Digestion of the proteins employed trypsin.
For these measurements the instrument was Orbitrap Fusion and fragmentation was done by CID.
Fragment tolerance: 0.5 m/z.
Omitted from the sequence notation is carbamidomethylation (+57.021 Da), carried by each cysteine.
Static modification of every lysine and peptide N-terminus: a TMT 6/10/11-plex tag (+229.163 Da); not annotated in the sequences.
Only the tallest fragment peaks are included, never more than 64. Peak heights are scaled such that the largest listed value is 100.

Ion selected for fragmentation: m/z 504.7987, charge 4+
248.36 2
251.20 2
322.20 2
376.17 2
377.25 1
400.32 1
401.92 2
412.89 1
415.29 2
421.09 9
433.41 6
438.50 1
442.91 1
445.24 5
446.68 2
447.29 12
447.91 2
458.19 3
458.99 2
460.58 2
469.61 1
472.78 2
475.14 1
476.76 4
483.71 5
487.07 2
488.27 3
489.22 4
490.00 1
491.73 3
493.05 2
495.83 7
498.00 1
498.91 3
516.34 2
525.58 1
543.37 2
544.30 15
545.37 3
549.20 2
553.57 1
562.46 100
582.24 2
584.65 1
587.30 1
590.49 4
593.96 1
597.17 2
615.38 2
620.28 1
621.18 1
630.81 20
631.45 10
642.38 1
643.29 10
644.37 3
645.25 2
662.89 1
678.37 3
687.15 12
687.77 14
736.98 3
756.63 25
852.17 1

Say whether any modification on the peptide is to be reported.
No, there is none to report.

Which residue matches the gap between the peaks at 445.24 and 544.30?
Gap of 99.06 observed, consistent with residue mass 99.07 for valine (V).

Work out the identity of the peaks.
- y10^2+, 562.46
- y11^2+ +H, 630.81
- y11^3+, 421.09
- y12^2+ +L, 687.77
- y13^2+ +V, 736.98
- b2 +TN, 445.24
- b3 +V, 544.30
- b4 +V, 643.29
- b5 +L, 756.63
- b6^2+ +H, 447.29
- b7^2+ +P, 495.83
- b3 iso1, 545.37
- b4 iso1, 644.37

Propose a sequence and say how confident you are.
#1 TNVVLHPGRPAPLYPR (confidence 99%)

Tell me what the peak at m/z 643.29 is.
Identity of m/z 643.29: b4 - the first 4 residues (TNVV), charge 1+.

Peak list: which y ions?
y10, y11, y12 and y13.